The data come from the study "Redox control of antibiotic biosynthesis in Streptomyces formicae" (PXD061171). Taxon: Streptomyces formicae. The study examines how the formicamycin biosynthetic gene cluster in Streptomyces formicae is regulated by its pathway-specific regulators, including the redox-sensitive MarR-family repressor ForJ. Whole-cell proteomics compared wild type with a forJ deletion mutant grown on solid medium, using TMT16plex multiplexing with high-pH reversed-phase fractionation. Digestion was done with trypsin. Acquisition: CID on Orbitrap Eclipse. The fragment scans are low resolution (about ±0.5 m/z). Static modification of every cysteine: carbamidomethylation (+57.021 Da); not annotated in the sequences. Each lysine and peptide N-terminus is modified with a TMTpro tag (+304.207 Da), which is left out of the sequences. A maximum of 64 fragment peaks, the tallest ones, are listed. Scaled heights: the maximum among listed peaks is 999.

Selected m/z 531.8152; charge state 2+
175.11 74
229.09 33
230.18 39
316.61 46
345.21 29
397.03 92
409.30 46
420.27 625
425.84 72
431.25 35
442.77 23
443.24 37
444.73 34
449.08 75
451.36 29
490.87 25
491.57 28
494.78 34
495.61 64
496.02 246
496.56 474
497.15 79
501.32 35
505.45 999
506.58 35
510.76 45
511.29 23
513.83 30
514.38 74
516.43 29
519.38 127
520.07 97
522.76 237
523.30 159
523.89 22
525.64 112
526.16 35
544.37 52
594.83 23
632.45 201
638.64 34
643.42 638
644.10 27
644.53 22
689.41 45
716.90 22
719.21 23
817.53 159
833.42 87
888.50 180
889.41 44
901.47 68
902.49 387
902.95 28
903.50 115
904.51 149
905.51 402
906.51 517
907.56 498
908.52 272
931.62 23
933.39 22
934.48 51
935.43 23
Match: DVLGQAR (65%); or DVIGQAR (30%)
Leucine and isoleucine cannot be told apart here.
Observed mass: 1061.616 Da
Fragment ions for the leading candidate: 175.11 (y1); 431.25 (y4); 544.37 (y5); 643.42 (y6); 420.27 (b1); 519.38 (b2); 632.45 (b3); 689.41 (b4); 817.53 (b5); 888.50 (b6); 501.32 (b2-H2O); 522.76 (parent-H2O(2+)); 889.41 (b6 isotope)